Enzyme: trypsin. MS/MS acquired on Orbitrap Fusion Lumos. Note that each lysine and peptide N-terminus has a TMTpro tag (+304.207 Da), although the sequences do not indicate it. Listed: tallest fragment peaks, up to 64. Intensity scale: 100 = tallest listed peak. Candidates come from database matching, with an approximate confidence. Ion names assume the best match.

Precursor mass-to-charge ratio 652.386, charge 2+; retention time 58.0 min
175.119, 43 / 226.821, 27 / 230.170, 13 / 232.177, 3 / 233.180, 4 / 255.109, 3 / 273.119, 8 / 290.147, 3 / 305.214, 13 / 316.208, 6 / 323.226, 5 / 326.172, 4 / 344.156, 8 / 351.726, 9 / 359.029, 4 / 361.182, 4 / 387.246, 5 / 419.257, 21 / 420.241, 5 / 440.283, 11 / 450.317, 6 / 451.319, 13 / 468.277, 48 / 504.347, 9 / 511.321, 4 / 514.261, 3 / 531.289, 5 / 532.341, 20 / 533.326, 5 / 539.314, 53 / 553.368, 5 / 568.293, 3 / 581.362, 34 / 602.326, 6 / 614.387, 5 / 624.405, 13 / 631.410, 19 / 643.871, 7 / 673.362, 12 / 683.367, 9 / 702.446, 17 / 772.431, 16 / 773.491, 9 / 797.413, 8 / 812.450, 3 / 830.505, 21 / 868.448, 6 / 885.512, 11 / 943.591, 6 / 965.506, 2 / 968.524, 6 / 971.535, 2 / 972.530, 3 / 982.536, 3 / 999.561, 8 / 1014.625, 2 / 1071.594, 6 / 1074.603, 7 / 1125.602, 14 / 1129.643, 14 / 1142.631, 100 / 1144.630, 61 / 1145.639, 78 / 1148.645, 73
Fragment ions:
y1: 175.12
y2: 290.15
y3: 361.18
y5: 531.29
y6: 602.33
y7: 673.36
y8: 772.43
y9: 885.51
b1: 419.26
b2: 532.34
b3: 631.41
b4: 702.45
b5: 773.49
b6: 830.51
b7: 943.59
b8: 1014.63
b9: 1129.64
y2-NH3: 273.12
y3-NH3: 344.16
y5-NH3: 514.26
b3-NH3: 614.39
a2: 504.35
precursor-NH3²⁺: 643.87
cleaved tag: 305.21
What it could be:
  NIVAAGLADR [very strong, 99%]
Monoisotopic mass: 1302.7580 Da | Explained intensity: 30%